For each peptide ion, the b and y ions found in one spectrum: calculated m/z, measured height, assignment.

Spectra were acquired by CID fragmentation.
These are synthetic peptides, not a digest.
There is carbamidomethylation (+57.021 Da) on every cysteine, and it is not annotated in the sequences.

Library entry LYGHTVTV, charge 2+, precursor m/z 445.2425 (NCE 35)
219.1339;68.6(y2) 277.1547;43.1(b2) 318.2024;2.0(y3) 334.1761;5.9(b3) 386.7030;64.7(b7^2) 388.7005;5.9(y7^2) 419.2500;5.9(y4) 471.2350;5.9(b4)
572.2827;5.9(b5) 613.3304;80.4(y6) 671.3511;100.0(b6) 772.3988;94.1(b7) 776.3937;13.7(y7)

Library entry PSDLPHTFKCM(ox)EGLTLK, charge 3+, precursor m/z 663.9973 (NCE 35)
260.1969;2.9(y2) 300.1190;22.1(b3) 361.2445;4.4(y3) 413.2031;14.7(b4) 448.2191;2.9(b8^2) 474.3286;2.9(y4) 484.2330;5.9(y8^2) 510.2558;4.4(b5)
512.2665;4.4(b9^2) 531.3501;8.8(y5) 548.2805;11.8(y9^2) 592.2819;8.8(b10^2) 621.8147;27.9(y10^2) 647.3148;32.3(b6) 672.3385;5.9(y11^2) 730.3209;13.2(b12^2)
740.8680;10.3(y12^2) 748.3624;7.4(b7) 758.8316;4.4(b13^2) 789.3943;100.0(y13^2) 807.4280;8.8(y7) 815.3736;8.8(b14^2) 845.9364;30.9(y14^2) 865.8975;10.3(b15^2)
895.4308;11.8(b8) 903.4499;54.4(y15^2) 922.4395;17.7(b16^2) 946.9659;64.7(y16^2) 967.4587;8.8(y8) 1023.5258;2.9(b9) 1095.5537;2.9(y9) 1242.6221;1.5(y10)
1343.6698;2.9(y11)

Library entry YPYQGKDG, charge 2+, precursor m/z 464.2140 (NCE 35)
188.5950;1.0(y4^2) 191.0663;5.0(y2) 261.1234;17.0(b2) 319.1612;1.0(y3) 334.1559;18.0(y6^2) 376.1827;23.0(y4) 382.6823;100.0(y7^2) 424.1867;9.0(b3)
426.6980;24.0(b7^2) 504.2412;11.0(y5) 552.2453;6.0(b4) 609.2667;2.0(b5) 667.3046;46.0(y6) 737.3617;11.0(b6) 764.3574;25.0(y7)

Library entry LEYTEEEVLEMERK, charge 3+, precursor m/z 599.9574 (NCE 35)
243.1339;6.0(b2) 581.7922;1.0(y9^2) 646.3135;3.0(y10^2) 696.8374;6.0(y11^2) 778.3691;100.0(y12^2) 842.8904;5.0(y13^2)

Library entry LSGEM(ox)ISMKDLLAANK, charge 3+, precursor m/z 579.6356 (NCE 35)
201.1234;4.0(b2) 403.2299;4.0(y4) 436.7636;1.0(y8^2) 497.2408;1.0(b9^2) 502.2839;2.0(y9^2) 516.3140;6.0(y5) 534.2228;1.0(b5) 545.7999;6.0(y10^2)
554.7543;4.0(b10^2) 602.3419;3.0(y11^2) 611.2963;3.0(b11^2) 629.3981;3.0(y6) 647.3069;2.0(b6) 667.8384;1.0(b12^2) 675.8596;6.0(y12^2) 734.3389;1.0(b7)
738.8755;2.0(b14^2) 740.3809;3.0(y13^2) 744.4250;3.0(y7) 768.8917;100.0(y14^2) 812.4077;67.0(y15^2) 865.3794;1.0(b8)

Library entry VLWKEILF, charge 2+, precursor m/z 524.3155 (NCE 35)
166.0863;23.0(y1) 213.1598;26.0(b2) 279.1703;15.0(y2) 385.2340;2.0(b6^2) 392.2544;2.0(y3) 399.2391;7.0(b3) 418.2393;7.0(y6^2) 441.7760;20.0(b7^2)
474.7813;5.0(y7^2) 649.3920;10.0(y5) 656.3766;2.0(b5) 769.4607;31.0(b6) 835.4713;100.0(y6) 882.5447;82.0(b7) 948.5553;3.0(y7)

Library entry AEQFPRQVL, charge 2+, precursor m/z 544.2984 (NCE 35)
201.0870;9.0(b2) 231.1703;4.0(y2) 258.1686;2.0(y4^2) 329.1456;24.0(b3) 365.1876;1.0(b6^2) 429.2169;13.0(b7^2) 444.2585;45.0(y7^2) 476.2140;34.0(b4)
478.7511;100.0(b8^2) 508.7798;3.0(y8^2) 515.3300;8.0(y4) 573.2667;4.0(b5) 612.3828;78.0(y5) 729.3679;3.0(b6) 759.4512;43.0(y6) 857.4265;10.0(b7)
887.5098;12.0(y7) 956.4948;8.0(b8)

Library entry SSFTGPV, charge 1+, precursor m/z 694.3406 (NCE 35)
215.1390;53.9(y2) 272.1605;26.9(y3) 322.1397;5.1(b3) 373.2082;71.8(y4) 423.1874;47.4(b4) 480.2089;100.0(b5) 520.2766;66.7(y5) 577.2617;9.0(b6)
607.3086;1.3(y6)

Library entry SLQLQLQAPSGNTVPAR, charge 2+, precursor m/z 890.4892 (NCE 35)
329.1819;3.0(b3) 343.2088;43.0(y3) 442.2773;9.0(y4) 543.3250;4.0(y5) 570.3246;6.0(b5) 657.3679;2.0(y6) 683.4086;17.0(b6) 714.3893;4.0(y7)
726.4019;4.0(y14^2) 790.4312;7.0(y15^2) 801.4213;3.0(y8) 811.4672;16.0(b7) 846.9732;2.0(y16^2) 882.5043;9.0(b8) 898.4741;100.0(y9) 969.5112;58.0(y10)
979.5571;1.0(b9) 1066.5891;2.0(b10) 1097.5698;32.0(y11) 1123.6106;2.0(b11) 1210.6538;21.0(y12) 1237.6536;4.0(b12) 1338.7012;11.0(b13) 1437.7697;51.0(b14)
1451.7965;3.0(y14) 1605.8595;2.0(b16)

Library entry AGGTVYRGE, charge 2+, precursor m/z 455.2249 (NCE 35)
129.0659;2.0(b2) 205.0819;7.0(y2) 287.1350;22.0(b4) 361.1830;16.0(y3) 362.6848;15.0(y6^2) 381.6983;13.0(b8^2) 386.2034;38.0(b5) 391.1956;15.0(y7^2)
419.7063;11.0(y8^2) 524.2463;100.0(y4) 549.2667;5.0(b6) 623.3148;37.0(y5) 705.3679;11.0(b7) 724.3624;3.0(y6) 762.3893;1.0(b8) 781.3839;6.0(y7)

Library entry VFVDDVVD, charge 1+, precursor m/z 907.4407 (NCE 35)
346.2125;2.0(b3) 461.2395;7.0(b4) 562.2355;3.0(y5) 576.2664;21.0(b5) 661.3039;4.0(y6) 675.3348;100.0(b6) 774.4033;96.0(b7) 808.3723;10.0(y7)

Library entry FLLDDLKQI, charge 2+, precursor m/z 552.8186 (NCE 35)
260.1605;10.1(y2) 261.1598;54.5(b2) 366.2003;2.0(y6^2) 374.2438;14.1(b3) 388.2554;14.1(y3) 423.2420;5.1(b7^2) 479.2844;14.1(y8^2) 487.2713;30.3(b8^2)
489.2708;16.2(b4) 501.3395;10.1(y4) 604.2977;13.1(b5) 616.3665;16.2(y5) 717.3818;20.2(b6) 731.3934;40.4(y6) 844.4775;100.0(y7) 845.4767;67.7(b7)
957.5615;3.0(y8) 973.5353;32.3(b8)